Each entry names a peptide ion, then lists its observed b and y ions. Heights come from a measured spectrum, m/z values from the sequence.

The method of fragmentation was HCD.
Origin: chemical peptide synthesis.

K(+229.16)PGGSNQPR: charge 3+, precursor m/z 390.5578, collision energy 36
{715.348, 100} "y7";
{658.327, 14} "y6";
{601.305, 5} "y5";
{514.273, 7} "y4";
{455.318, 5} "b2";
{400.230, 5} "y3";
{272.172, 28} "y2";
{175.119, 24} "y1"

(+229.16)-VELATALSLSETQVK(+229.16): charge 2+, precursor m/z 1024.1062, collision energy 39
{1718.974, 4} "y14";
{1589.931, 5} "y13";
{1572.868, 2} "b13";
{1476.847, 9} "y12";
{1444.810, 4} "b12";
{1405.810, 8} "y11";
{1343.762, 5} "b11";
{1304.762, 9} "y10";
{1233.725, 13} "y9";
{1214.719, 5} "b10";
{1127.687, 3} "b9";
{1120.641, 24} "y8";
{1033.609, 12} "y7";
{1014.603, 19} "b8";
{927.571, 30} "b7";
{920.525, 27} "y6";
{833.493, 11} "y5";
{814.487, 47} "b6";
{743.450, 39} "b5";
{704.450, 31} "y4";
{642.402, 56} "b4";
{603.403, 21} "y3";
{571.365, 56} "b3";
{475.344, 36} "y2";
{458.281, 95} "b2";
{376.276, 100} "y1";
{329.239, 44} "b1"

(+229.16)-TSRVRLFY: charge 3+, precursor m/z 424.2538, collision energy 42
{697.403, 32} "y5";
{673.419, 59} "b4";
{598.335, 22} "y4";
{574.351, 5} "b3";
{470.772, 11} "y7++";
{418.250, 46} "b2";
{415.264, 11} "b5++";
{337.213, 19} "b4++";
{331.218, 43} "b1";
{329.150, 19} "y2";
{287.679, 100} "b3++";
{182.081, 68} "y1"

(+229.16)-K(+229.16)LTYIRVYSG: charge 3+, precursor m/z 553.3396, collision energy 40
{1071.583, 21} "y9";
{964.623, 4} "b4";
{958.499, 18} "y8";
{857.452, 16} "y7";
{801.560, 2} "b3";
{694.388, 9} "y6";
{617.408, 2} "b6++";
{581.304, 5} "y5";
{539.357, 47} "b5++";
{482.815, 100} "b4++";
{401.284, 53} "b3++";
{350.760, 19} "b2++";
{326.135, 7} "y3";
{294.218, 39} "b1++";
{163.071, 28} "y2"

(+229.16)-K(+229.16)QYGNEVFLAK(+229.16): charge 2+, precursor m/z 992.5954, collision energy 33
{1608.915, 17} "b10";
{1537.878, 23} "b9";
{1424.794, 21} "b8";
{1397.763, 26} "y10";
{1277.725, 35} "b7";
{1269.704, 12} "y9";
{1178.657, 28} "b6";
{1106.641, 20} "y8";
{878.550, 25} "b3";
{806.534, 28} "y5";
{769.443, 19} "b9++";
{715.487, 25} "b2";
{712.901, 43} "b8++";
{707.465, 43} "y4";
{639.366, 37} "b7++";
{589.832, 23} "b6++";
{587.428, 58} "b1";
{560.397, 35} "y3";
{447.313, 62} "y2";
{376.276, 100} "y1"

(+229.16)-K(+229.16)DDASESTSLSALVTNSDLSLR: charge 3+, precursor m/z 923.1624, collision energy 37
{1663.886, 6} "y16";
{1492.790, 5} "b10";
{1475.806, 14} "y14";
{1388.774, 13} "y13";
{1379.705, 4} "b9";
{1297.184, 4} "b21++";
{1292.673, 4} "b8";
{1275.690, 60} "y12";
{1191.626, 8} "b7";
{1188.658, 36} "y11";
{1117.621, 51} "y10";
{1104.594, 13} "b6";
{1004.537, 67} "y9";
{975.551, 8} "b5";
{932.009, 4} "b14++";
{905.469, 92} "y8";
{882.475, 12} "b13++";
{825.933, 32} "b12++";
{804.421, 22} "y7";
{790.414, 54} "b11++";
{746.898, 35} "b10++";
{738.407, 16} "y14++";
{702.455, 9} "b2";
{690.356, 100} "b9++";
{646.840, 44} "b8++";
{603.346, 7} "y5";
{596.317, 53} "b7++";
{587.428, 4} "b1";
{552.800, 53} "b6++";
{488.319, 54} "y4";
{444.763, 9} "b4++";
{409.245, 68} "b3++";
{375.235, 7} "y3";
{351.731, 24} "b2++";
{288.203, 5} "y2";
{175.119, 38} "y1"